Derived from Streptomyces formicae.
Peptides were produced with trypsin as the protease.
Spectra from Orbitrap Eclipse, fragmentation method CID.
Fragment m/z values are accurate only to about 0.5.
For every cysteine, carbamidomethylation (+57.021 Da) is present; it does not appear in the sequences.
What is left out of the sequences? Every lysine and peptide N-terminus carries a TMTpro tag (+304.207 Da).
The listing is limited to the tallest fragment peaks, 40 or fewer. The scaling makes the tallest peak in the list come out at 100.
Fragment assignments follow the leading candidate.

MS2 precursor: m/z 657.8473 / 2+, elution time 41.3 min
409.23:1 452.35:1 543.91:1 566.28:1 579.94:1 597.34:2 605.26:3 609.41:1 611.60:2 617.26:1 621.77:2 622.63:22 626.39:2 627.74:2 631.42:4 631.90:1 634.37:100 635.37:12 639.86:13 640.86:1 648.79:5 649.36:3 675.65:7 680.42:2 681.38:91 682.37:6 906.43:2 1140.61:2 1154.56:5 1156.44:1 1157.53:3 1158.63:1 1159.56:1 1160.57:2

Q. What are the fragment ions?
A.
| m/z | ion |
|---|---|
| 634.37 | y5+ |
| 635.37 | y5+ 13C |
| 648.79 | parent-H2O++ |
| 681.38 | b3+ |
| 682.37 | b3+ 13C |
| 1140.61 | b7+ |

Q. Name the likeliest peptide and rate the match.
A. FNDPQPHR
Probability correct: 95%

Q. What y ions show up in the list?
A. y5.

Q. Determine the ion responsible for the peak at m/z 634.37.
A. m/z 634.37 corresponds to y5+, i.e. the last 5 residues (PQPHR), charge 1+.

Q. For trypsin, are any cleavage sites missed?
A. There are none.

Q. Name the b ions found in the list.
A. b3 and b7.